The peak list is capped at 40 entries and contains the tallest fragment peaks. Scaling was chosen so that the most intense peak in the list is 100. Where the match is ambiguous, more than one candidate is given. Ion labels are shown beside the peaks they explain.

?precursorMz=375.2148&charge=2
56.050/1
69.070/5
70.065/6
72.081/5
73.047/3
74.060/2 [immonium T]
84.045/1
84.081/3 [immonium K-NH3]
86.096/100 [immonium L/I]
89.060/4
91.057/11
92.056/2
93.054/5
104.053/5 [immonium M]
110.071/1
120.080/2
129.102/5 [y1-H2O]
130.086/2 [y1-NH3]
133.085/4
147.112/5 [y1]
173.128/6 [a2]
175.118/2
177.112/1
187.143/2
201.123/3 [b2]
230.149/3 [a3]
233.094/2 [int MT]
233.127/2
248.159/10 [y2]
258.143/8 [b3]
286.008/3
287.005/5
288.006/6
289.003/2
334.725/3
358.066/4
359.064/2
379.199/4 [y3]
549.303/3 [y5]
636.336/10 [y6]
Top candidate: ISGLMTK
Conf.: 0.99
PTMs: none
Error: -0.4 ppm
Backbone bonds with an ion: 6 of 6
Precursor neutral mass: 748.415 Da
Peptide ends: one end was not made by the enzyme

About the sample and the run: The protease here was trypsin. The method of fragmentation was HCD.